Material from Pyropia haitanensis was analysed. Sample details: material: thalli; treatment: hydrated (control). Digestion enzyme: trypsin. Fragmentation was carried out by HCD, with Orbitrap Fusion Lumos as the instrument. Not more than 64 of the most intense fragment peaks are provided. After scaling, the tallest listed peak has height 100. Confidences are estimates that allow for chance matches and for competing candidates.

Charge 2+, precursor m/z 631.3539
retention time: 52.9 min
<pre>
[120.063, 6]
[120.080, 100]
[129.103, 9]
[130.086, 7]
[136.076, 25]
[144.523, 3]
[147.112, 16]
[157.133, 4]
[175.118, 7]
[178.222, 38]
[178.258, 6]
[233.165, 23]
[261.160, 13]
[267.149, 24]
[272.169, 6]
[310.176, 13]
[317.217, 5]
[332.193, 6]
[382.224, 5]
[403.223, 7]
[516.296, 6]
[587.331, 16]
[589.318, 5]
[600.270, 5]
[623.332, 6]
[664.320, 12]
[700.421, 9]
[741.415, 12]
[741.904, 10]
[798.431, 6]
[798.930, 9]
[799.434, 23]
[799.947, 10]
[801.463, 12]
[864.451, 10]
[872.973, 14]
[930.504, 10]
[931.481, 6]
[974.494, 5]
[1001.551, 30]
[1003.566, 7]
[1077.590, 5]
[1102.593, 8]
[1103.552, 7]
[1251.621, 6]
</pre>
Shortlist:
1) FLAETLALMPR: 99%
Mods: none
Calculated monoisotopic mass: 1260.6900 Da
Cleavages seen: 8 of 10
Protein match: Uncharacterized protein (I4F81_012464, A0ACC3CIG3)
Location: 259-269
Neutral mass: 1260.693 Da
Residues the ladder does not order: F1-L2, L8-M9
Assignments:
<pre>
[120.063, 6] (?)
[120.080, 100] (immonium F)
[129.103, 9] (?)
[130.086, 7] (?)
[136.076, 25] (?)
[144.523, 3] (?)
[147.112, 16] (?)
[157.133, 4] (?)
[175.118, 7] (y_1)
[178.222, 38] (?)
[178.258, 6] (?)
[233.165, 23] (a_2)
[261.160, 13] (b_2)
[267.149, 24] (?)
[272.169, 6] (y_2)
[310.176, 13] (?)
[317.217, 5] (?)
[332.193, 6] (b_3)
[382.224, 5] (?)
[403.223, 7] (?)
[516.296, 6] (y_4)
[587.331, 16] (y_5)
[589.318, 5] (?)
[600.270, 5] (?)
[623.332, 6] (?)
[664.320, 12] (?)
[700.421, 9] (y_6)
[741.415, 12] (?)
[741.904, 10] (?)
[798.431, 6] (?)
[798.930, 9] (?)
[799.434, 23] (?)
[799.947, 10] (?)
[801.463, 12] (y_7)
[864.451, 10] (?)
[872.973, 14] (?)
[930.504, 10] (y_8)
[931.481, 6] (?)
[974.494, 5] (?)
[1001.551, 30] (y_9)
[1003.566, 7] (?)
[1077.590, 5] (?)
[1102.593, 8] (?)
[1103.552, 7] (?)
[1251.621, 6] (?)
</pre>